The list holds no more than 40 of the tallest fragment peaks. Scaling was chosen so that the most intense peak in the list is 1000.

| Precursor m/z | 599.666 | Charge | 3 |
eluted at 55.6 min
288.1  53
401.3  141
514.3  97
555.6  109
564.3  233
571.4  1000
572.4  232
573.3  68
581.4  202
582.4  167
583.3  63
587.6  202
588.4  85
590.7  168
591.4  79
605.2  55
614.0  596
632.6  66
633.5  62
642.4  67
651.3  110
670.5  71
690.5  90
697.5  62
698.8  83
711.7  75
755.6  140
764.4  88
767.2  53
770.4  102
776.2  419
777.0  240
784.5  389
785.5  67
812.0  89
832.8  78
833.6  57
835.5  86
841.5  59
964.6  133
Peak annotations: 288.1 y2 +LR, 401.3 y3 +L, 571.4 y5 +GL, 670.5 y6 +V, 784.5 y7 +N, 770.4 b7, 841.5 b8 +A, 564.3 b11²⁺ +GDN, 614.0 b12²⁺ +V, 698.8 b14²⁺ +GL, 755.6 b15²⁺ +L, 812.0 b16²⁺ +L, 514.3 y4 or y10²⁺, 572.4 y5 M+1, 785.5 y7 M+1
Sequences that fit:
1. KLLDDGQAGDNVGLLLR: 99%
Formula: C77H133N23O26
Calculated monoisotopic mass: 1795.9792 Da
Cleavages seen: 8 of 16
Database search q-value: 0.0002
Precursor neutral mass: 1795.976 Da
Order taken from the database: K1-Q7, G9-D10, G13-L14

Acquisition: The sample: run type: fraction series; organism: Methanosaeta and Candidatus Velamenicoccus archaeovorus (enrichment culture); material: cells; medium: methanogenic medium with limonene as carbon source; extract: 10 000 S pellet (10kS cells); fraction: gel slice 01. Proteolysis was carried out with trypsin. Measured on LTQ Orbitrap Velos (CID). Expect fragment mass errors of up to 0.5 m/z.